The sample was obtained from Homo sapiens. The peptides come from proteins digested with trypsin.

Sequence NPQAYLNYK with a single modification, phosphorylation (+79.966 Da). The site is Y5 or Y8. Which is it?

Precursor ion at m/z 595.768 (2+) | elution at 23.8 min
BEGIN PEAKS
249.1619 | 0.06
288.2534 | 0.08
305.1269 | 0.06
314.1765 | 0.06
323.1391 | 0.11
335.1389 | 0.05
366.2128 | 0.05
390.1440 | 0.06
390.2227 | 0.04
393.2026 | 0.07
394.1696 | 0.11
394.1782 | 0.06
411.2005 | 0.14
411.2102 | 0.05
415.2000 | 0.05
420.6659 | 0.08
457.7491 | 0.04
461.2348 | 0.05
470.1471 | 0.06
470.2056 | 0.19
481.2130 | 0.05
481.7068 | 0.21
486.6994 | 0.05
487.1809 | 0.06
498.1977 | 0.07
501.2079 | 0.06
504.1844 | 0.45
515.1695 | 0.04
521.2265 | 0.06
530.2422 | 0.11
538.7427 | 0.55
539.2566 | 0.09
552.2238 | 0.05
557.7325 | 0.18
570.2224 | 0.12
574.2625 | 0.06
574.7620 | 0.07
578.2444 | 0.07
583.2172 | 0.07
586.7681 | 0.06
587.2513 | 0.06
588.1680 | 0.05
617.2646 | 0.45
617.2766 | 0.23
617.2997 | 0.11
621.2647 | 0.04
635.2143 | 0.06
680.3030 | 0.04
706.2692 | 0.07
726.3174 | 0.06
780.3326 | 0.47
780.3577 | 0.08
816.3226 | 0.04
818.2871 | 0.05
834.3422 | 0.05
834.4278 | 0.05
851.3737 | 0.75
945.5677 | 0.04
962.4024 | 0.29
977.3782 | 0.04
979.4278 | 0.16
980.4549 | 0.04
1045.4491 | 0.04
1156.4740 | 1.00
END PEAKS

The location is Y8: NPQAYLNY[Phospho]K. On the basis of y3 at 504.1844, b5 at 574.2625 and y4 at 617.2646, the site that fits is Y8, not Y5.

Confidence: 0.99
Ions assigned:
851.3737	y6
538.7427	y8^2+
780.3326	y5
617.2646	y4
504.1844	y3
962.4024	y7-NH3
481.7068	y7-NH3^2+
979.4278	y7
411.2005	b4
394.1696	b4-NH3
323.1391	b3-NH3
574.2625	b5
586.7681	parent-H2O^2+
390.1440	y2
587.2513	parent-NH3^2+
834.3422	y6-NH3